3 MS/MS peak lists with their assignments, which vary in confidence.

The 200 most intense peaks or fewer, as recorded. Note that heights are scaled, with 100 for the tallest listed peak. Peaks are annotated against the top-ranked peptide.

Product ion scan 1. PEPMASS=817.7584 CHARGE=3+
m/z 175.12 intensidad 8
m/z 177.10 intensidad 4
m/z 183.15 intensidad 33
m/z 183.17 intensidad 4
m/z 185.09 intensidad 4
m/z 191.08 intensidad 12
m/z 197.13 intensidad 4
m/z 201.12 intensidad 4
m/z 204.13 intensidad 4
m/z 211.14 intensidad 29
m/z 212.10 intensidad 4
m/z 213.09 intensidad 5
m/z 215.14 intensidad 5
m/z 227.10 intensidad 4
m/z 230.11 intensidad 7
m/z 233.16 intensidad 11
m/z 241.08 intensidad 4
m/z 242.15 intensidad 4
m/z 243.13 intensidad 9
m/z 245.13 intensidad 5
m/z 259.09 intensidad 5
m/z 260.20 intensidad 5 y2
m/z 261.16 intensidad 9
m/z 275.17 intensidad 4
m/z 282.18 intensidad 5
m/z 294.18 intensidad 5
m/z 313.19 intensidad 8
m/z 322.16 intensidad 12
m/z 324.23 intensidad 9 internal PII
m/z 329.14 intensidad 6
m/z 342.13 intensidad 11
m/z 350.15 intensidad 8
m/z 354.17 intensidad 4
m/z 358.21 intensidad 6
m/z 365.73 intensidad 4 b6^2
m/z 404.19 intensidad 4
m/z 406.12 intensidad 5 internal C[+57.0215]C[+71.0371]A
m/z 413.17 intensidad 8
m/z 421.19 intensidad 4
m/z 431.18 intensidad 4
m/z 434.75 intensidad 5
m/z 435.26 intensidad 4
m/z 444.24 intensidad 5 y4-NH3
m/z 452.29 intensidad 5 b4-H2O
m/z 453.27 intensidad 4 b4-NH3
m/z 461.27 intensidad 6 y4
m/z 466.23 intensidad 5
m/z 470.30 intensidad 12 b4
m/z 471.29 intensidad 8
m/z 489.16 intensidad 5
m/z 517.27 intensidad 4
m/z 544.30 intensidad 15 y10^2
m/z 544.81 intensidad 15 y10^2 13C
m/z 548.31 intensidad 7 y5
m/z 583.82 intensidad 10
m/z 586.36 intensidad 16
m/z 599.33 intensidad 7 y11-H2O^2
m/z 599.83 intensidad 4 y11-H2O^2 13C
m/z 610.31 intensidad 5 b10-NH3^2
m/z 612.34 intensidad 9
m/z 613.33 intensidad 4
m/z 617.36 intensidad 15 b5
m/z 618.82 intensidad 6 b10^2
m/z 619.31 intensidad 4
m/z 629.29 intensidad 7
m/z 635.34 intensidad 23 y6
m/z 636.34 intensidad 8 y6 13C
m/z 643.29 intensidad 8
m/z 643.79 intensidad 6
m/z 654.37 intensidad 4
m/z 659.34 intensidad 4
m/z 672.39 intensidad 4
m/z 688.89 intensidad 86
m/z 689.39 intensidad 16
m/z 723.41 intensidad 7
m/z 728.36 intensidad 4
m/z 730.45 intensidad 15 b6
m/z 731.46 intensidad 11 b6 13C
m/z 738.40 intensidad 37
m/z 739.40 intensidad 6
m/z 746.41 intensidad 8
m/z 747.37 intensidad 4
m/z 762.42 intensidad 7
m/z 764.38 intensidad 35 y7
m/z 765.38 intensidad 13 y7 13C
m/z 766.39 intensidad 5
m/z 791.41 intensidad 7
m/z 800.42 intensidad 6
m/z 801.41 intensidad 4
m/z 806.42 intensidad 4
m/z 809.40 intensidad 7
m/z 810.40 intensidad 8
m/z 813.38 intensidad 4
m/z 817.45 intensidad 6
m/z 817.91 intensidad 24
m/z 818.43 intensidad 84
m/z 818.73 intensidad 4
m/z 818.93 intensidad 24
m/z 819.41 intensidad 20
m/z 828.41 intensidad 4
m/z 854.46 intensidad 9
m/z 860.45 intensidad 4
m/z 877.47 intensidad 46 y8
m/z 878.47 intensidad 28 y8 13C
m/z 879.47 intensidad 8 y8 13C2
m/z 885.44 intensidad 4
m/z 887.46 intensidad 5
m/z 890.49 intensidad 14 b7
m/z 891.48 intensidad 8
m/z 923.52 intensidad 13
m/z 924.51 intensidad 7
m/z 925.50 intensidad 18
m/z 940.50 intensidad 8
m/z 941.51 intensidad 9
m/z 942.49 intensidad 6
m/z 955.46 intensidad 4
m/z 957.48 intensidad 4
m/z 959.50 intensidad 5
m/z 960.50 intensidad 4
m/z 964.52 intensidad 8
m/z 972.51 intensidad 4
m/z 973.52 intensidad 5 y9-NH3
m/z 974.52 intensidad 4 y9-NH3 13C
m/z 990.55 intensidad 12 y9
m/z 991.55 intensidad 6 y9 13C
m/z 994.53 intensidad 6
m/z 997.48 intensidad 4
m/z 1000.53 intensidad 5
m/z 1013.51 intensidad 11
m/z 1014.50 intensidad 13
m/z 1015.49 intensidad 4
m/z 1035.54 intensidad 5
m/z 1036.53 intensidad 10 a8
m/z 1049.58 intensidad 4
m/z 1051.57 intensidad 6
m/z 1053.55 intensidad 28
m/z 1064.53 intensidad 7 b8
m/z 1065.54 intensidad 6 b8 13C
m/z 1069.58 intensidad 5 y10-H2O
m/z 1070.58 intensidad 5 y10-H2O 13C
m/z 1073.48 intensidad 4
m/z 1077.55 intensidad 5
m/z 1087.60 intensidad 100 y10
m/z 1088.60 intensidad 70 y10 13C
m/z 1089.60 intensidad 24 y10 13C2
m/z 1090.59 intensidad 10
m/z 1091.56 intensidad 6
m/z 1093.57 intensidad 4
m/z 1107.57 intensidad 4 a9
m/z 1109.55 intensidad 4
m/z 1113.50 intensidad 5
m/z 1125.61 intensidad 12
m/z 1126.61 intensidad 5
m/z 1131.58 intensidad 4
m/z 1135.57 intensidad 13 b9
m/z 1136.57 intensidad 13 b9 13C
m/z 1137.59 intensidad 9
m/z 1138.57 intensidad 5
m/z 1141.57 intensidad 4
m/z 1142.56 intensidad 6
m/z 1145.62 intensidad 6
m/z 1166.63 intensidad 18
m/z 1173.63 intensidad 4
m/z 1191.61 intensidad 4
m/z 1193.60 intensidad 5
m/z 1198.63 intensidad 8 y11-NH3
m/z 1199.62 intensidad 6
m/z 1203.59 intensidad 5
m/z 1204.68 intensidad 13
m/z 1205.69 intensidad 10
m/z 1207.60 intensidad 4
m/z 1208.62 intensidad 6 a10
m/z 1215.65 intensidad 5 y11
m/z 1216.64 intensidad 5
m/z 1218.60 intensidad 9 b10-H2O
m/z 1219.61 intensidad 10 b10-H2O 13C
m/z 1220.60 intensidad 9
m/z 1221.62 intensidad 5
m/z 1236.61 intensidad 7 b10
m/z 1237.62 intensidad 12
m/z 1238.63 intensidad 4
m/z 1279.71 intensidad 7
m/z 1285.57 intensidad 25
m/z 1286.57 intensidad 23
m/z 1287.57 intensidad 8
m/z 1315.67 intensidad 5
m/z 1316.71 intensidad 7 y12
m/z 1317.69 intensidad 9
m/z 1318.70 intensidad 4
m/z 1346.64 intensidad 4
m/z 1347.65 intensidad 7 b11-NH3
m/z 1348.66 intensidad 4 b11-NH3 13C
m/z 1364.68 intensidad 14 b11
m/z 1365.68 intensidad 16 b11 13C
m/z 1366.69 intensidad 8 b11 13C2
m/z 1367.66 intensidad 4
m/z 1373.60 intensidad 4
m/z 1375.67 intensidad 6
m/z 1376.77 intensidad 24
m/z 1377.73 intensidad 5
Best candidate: KLEVFLC[+57.0215]C[+71.0371]ATQPIIESSSNIK, 0.90
Calculated mass: 2450.2549 Da; Mass error: -0.6 ppm; Bond coverage: 15 of 20; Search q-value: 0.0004; Protein match: Protein XRP2 (RP2, O75695); Order taken from the database: K1-V4, S18-N19, I20-K21

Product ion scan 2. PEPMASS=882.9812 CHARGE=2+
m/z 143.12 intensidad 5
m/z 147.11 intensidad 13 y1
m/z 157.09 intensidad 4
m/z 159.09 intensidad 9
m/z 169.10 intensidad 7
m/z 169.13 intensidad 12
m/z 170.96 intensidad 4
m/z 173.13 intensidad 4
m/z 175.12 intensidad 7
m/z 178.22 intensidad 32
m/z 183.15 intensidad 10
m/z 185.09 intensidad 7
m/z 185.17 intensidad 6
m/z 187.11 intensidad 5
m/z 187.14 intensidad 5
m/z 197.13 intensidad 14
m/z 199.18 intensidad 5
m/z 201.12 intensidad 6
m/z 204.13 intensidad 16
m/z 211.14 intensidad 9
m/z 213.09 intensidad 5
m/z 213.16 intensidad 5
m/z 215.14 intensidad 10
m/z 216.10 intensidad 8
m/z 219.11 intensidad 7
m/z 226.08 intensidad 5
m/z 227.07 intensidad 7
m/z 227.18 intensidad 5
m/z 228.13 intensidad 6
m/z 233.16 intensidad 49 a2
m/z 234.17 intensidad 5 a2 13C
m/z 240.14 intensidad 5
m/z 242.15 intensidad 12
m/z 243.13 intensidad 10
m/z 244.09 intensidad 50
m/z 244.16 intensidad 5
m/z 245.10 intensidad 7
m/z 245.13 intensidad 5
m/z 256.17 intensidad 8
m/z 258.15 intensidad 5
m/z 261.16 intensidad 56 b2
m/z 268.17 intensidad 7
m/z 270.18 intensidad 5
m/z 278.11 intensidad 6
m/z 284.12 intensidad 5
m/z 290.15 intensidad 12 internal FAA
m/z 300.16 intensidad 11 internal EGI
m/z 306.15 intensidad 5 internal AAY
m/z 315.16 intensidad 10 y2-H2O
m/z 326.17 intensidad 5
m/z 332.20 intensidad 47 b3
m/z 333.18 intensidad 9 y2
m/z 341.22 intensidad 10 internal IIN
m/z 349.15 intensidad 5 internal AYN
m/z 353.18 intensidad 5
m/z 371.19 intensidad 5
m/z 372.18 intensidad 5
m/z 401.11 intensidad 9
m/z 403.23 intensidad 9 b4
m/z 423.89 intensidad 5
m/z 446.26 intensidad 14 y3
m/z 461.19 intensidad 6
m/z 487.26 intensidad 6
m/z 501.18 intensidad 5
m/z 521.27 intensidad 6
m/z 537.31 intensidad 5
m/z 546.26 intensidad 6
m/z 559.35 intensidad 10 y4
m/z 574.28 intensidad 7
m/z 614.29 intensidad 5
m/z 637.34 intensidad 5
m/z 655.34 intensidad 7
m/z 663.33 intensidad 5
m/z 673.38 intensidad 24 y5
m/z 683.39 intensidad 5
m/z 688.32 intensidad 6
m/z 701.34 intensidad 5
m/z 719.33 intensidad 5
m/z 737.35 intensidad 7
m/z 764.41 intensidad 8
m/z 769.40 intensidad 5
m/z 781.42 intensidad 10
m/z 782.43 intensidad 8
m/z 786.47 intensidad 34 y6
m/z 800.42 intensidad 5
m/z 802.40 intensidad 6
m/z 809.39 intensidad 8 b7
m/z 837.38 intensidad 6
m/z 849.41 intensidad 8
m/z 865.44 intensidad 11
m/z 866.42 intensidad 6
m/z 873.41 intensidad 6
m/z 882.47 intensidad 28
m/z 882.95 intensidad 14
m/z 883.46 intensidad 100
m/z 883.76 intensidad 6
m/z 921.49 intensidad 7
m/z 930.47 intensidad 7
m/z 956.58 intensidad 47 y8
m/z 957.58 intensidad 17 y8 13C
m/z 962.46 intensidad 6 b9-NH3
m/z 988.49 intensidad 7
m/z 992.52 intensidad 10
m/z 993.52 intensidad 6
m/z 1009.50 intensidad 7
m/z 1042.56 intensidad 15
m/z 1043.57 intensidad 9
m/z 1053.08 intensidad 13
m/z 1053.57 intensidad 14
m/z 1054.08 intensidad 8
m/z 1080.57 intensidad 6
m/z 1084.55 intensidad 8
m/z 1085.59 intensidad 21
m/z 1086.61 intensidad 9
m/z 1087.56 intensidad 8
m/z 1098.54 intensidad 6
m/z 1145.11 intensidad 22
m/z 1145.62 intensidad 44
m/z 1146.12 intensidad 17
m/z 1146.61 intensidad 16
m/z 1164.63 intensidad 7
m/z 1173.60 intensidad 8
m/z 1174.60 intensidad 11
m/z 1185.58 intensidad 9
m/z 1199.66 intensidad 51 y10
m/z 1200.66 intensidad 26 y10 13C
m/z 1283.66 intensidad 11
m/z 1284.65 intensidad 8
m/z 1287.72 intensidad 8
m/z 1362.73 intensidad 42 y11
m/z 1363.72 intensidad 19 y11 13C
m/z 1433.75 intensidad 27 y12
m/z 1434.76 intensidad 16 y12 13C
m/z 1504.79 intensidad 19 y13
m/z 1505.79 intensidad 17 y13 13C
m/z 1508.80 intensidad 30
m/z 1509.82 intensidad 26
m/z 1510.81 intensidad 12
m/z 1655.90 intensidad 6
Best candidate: LFAAYNEGIINLLE[+57.0215]K, 0.60; else LFAAYNEGIINLLEK[+57.0215], 0.15
These differ only in where the modification sits.

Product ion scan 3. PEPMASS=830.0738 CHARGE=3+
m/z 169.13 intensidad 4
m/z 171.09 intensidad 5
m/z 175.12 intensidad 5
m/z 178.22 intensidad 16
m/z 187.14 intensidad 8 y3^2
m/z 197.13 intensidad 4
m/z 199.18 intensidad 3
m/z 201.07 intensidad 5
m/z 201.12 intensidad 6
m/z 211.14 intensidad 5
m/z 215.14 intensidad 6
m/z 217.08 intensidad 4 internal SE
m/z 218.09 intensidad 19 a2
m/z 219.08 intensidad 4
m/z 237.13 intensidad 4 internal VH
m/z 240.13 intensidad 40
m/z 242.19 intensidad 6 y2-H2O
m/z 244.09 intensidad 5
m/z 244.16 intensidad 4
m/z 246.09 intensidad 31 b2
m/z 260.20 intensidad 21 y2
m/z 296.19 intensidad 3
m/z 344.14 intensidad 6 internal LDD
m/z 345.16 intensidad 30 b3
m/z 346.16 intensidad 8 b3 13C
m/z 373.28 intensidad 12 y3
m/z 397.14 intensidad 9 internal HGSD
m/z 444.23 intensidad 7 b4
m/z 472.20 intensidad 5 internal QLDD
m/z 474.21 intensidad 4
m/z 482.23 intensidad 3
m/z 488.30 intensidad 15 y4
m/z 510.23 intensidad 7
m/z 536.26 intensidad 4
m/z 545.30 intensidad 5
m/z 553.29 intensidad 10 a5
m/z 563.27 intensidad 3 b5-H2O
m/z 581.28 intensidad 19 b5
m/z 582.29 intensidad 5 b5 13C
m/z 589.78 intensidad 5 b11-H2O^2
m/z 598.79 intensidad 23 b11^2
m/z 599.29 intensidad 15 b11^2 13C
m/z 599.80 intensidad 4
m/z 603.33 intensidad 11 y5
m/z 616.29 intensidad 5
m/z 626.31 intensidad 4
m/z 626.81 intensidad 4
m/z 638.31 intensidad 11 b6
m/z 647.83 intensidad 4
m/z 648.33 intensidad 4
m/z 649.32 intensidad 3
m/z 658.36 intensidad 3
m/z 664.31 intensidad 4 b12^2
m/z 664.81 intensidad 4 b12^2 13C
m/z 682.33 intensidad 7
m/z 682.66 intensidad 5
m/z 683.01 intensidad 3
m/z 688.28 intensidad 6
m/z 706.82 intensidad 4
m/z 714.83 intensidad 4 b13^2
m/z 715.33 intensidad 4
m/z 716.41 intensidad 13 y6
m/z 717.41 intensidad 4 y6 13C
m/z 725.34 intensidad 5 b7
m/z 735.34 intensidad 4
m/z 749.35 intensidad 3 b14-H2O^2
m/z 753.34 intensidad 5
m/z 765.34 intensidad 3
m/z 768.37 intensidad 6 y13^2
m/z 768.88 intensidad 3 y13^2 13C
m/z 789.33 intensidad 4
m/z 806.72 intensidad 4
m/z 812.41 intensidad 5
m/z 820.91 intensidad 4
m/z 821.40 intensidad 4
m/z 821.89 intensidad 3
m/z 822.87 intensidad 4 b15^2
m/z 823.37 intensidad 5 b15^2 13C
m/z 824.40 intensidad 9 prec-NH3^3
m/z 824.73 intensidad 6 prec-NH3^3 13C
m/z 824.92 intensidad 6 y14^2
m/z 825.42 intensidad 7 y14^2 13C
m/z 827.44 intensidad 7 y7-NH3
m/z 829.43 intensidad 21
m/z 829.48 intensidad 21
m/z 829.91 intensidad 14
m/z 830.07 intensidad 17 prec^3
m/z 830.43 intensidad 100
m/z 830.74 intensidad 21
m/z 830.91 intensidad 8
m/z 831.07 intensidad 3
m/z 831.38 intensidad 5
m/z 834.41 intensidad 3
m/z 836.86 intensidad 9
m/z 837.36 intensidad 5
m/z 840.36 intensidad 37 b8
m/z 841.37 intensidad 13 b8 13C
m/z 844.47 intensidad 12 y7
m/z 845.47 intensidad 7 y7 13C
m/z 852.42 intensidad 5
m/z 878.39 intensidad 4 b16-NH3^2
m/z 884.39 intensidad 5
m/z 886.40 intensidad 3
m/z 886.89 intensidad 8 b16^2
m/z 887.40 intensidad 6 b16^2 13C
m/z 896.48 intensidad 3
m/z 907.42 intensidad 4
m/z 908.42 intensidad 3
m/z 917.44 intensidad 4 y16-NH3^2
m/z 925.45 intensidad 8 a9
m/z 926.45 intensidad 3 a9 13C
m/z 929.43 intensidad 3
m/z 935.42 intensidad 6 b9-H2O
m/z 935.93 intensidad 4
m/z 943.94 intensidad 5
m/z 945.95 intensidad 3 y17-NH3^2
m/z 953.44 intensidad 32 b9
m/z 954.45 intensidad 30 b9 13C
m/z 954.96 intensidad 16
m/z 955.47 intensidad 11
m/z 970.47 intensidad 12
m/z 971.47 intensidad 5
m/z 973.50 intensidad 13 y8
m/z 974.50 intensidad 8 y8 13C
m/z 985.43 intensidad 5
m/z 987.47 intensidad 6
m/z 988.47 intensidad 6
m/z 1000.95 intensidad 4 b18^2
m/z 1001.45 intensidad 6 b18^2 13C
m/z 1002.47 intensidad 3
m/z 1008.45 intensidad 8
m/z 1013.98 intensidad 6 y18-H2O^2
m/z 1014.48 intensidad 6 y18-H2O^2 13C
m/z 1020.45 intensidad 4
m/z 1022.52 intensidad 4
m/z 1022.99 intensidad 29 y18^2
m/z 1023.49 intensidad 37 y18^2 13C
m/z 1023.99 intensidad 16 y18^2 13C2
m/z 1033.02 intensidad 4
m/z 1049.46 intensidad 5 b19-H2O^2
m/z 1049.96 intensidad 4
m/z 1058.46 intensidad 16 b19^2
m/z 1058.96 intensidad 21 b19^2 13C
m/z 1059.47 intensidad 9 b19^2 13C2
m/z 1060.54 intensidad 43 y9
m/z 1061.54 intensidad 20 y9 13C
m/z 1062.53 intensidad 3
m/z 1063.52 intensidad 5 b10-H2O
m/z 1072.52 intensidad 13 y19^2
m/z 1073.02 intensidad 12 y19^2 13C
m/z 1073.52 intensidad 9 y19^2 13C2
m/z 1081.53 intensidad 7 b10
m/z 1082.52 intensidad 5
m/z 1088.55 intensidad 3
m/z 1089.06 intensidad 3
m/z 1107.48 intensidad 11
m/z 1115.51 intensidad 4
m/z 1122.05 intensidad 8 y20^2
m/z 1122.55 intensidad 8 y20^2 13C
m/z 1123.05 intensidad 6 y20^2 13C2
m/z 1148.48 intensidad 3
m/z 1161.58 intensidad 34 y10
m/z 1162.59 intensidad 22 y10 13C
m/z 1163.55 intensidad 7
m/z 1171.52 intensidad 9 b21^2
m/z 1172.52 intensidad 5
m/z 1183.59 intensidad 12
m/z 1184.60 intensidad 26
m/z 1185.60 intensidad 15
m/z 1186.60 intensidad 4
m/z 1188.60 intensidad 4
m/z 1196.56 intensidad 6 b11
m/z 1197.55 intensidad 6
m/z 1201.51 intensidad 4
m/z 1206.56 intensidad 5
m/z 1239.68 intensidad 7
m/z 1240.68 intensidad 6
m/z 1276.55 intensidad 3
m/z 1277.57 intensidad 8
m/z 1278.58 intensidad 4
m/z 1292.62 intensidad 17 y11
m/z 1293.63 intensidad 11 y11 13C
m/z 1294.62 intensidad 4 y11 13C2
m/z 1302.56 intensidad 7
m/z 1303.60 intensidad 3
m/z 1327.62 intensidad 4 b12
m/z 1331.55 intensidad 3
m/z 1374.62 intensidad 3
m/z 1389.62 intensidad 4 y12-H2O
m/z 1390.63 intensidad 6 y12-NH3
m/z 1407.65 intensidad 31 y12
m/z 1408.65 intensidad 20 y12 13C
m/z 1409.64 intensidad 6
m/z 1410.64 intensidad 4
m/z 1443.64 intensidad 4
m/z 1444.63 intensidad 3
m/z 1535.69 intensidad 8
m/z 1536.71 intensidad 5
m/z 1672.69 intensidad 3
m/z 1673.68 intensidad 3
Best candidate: AC[+71.0371]VVHGSDLKDMTSEQLDDILK, 0.75

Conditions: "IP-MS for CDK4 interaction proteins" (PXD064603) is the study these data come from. The biological source of the sample is Homo sapiens. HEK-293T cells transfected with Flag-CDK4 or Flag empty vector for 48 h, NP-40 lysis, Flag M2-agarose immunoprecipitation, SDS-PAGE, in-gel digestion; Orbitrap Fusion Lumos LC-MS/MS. Recorded for this sample: strain: HEK-293T; material: cells; genotype: Flag empty vector; treatment: anti-Flag immunoprecipitation; time: 48 h after transfection; extract: Flag M2-agarose pull-down, SDS-PAGE. Proteolytic enzyme: trypsin. Measured on Orbitrap Fusion Lumos (HCD).